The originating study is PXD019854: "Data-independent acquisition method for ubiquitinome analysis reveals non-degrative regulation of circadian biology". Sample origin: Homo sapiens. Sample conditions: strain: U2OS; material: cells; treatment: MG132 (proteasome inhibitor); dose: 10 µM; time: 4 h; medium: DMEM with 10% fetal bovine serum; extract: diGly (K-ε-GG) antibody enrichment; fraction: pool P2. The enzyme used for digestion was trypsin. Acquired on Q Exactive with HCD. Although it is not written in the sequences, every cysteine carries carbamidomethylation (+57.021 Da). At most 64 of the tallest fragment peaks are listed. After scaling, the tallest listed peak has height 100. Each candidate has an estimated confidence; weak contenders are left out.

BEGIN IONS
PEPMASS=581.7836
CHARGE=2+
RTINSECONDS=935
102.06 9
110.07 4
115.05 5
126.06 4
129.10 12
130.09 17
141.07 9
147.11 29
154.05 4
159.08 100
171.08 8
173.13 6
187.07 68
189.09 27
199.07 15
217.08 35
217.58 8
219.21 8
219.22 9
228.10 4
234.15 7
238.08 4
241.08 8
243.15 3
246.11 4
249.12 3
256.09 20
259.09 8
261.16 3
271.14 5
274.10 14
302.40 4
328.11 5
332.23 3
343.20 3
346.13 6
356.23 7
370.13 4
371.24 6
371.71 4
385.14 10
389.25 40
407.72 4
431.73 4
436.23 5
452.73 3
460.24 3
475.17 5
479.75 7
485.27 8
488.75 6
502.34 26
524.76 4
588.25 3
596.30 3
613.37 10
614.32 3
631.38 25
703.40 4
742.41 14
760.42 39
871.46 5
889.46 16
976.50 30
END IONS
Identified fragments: 102.06 immonium E, 129.10 y1-H2O+, 130.09 y1-NH3+, 147.11 y1+, 159.08 a2+, 187.07 b2+, 189.09 SE-CO internal, 199.07 SE-H2O internal, 217.08 SE internal, 241.08 EE-H2O internal, 246.11 a3+, 256.09 b3-H2O+, 259.09 EE internal, 274.10 b3+, 328.11 SEE-H2O internal, 346.13 SEE internal, 356.23 LK(gg) internal, 371.24 y2-H2O+, 371.71 y5-H2O++, 385.14 b4-H2O+, 389.25 y2+, 436.23 y6-H2O++, 475.17 SEEE internal, 479.75 y7-H2O++, 485.27 ELK(gg) internal, 488.75 y7++, 502.34 y3+, 613.37 y4-H2O+, 614.32 EELK(gg) internal, 631.38 y4+, 742.41 y5-H2O+, 760.42 y5+, 871.46 y6-H2O+, 889.46 y6+, 976.50 y7+
Plausible peptides: {"DASEEELK(gg)K": 0.98}
Precursor mass error: +1.1 ppm
Cleavages seen: 7 of 8
Source protein: DnaJ homolog subfamily C member 21 (DNAJC21, Q5F1R6)
Taxon: Homo sapiens
Neutral mass: 1161.553 Da
Order not shown by the fragments: D1-A2